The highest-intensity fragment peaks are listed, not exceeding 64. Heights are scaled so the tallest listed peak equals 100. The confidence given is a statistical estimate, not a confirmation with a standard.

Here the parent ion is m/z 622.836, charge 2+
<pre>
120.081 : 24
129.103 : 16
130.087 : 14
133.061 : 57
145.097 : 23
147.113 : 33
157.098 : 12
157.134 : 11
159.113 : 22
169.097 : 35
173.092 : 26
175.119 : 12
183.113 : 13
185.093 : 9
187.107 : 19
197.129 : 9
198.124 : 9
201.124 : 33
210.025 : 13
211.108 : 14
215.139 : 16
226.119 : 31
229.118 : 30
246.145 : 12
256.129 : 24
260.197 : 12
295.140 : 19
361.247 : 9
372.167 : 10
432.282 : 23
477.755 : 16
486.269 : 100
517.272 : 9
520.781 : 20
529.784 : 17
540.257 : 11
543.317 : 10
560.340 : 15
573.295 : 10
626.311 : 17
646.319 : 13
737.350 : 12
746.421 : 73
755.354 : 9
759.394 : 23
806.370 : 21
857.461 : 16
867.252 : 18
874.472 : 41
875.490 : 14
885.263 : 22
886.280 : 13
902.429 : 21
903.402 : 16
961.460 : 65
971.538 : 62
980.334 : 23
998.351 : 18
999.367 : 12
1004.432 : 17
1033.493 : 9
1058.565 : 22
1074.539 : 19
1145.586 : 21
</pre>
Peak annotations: 147.11 y1; 260.20 y2; 361.25 y3; 432.28 y4; 560.34 y5; 746.42 y6; 874.47 y7; 971.54 y8; 486.27 y8++; 1058.57 y9; 529.78 y9++; 1145.59 y10; 573.30 y10++; 187.11 b2; 129.10 y1-H2O; 130.09 y1-NH3; 543.32 y5-NH3; 857.46 y7-NH3; 477.76 y8-NH3++; 520.78 y9-H2O++; 169.10 b2-H2O; 256.13 b3-H2O; 159.11 a2; 246.15 a3; 145.10 int AT-CO; 157.10 int SP-CO; 173.09 int AT; 185.09 int SP; 197.13 int TL-H2O; 198.12 int PQ-CO; 215.14 int TL; 226.12 int PQ; 540.26 int PQWQ
Sequence: VSSPQWQATLK
Conf.: 99%
Next best: none found
Modifications: none
Formula: C56H89N15O17
Explained intensity: 57%
Bonds covered: 10 of 10
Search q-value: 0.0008
Source protein: Malate:quinone oxidoreductase (mqo, Q8XE45)
Position in protein: 478-488

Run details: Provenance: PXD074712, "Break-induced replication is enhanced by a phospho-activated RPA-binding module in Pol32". Species in the dataset: Escherichia coli and Saccharomyces cerevisiae. The sample: material: recombinant Trx-Pol32 RBM (aa 248-264) fusion protein expressed in E. coli; treatment: in vitro kinase reaction with TAP-tagged Cka2. Digest: trypsin. Spectra from Orbitrap Exploris 480, fragmentation method HCD.